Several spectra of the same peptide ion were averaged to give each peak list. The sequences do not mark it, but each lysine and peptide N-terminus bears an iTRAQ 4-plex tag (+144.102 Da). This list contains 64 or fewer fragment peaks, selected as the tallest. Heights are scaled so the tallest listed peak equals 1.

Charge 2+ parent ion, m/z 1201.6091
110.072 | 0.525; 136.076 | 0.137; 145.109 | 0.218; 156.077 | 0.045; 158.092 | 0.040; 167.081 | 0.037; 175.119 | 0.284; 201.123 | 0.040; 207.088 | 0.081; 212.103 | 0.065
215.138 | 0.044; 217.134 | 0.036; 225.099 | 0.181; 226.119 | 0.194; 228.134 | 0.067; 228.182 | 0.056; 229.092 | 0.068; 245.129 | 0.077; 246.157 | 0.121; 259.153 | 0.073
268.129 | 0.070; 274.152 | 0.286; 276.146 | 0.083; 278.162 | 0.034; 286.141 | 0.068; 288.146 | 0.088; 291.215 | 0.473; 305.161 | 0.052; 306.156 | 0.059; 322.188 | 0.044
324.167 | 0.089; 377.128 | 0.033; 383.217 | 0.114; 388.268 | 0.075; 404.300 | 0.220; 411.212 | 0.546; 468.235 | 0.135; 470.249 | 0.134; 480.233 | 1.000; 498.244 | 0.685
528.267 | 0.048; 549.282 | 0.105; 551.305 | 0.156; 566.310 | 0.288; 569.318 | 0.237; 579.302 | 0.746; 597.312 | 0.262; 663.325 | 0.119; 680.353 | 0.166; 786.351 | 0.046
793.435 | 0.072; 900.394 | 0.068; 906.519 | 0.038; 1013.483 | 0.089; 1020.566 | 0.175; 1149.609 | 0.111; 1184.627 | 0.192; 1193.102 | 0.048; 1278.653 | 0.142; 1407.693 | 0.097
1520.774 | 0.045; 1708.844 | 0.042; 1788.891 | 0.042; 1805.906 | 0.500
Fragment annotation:
110.072 imm. H
145.109 intact tag
158.092 y1-NH3
175.119 y1
207.088 HS-H2O internal
212.103 NP internal
215.138 TI internal
217.134 PF-CO internal
225.099 HS internal
228.134 NL internal
245.129 PF internal
246.157 a1
268.129 PST-H2O internal
274.152 b1
286.141 PST internal
305.161 y2-NH3
306.156 HSV-H2O internal
322.188 y2
324.167 HSV internal
383.217 a2
411.212 b2
470.249 a3
480.233 b3-H2O
498.244 b3
528.267 PSTIE internal
549.282 y4-NH3
566.310 y4
569.318 a4
579.302 b4-H2O
597.312 b4
663.325 y5-NH3
680.353 y5
793.435 y6
906.519 y7
1020.566 y8
1149.609 y9
1193.102 prec-NH3^2
1278.653 y10
1407.693 y11
1520.774 y12
1708.844 y14
1788.891 y15-NH3
1805.906 y15
Top candidate: EHSVPSTIEEENLINPFFR
Probability correct: 0.99
Alternatives: none in contention
Mods: only the fixed ones
Formula: C105[13C]3H164N27[15N]O34
Monoisotopic mass: 2401.2036 Da
Bonds covered: 16 of 18
Stretches of unproven order: S6-T7, P16-F17

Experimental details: The biological source of the sample is Plasmodium falciparum. Fragmentation by HCD.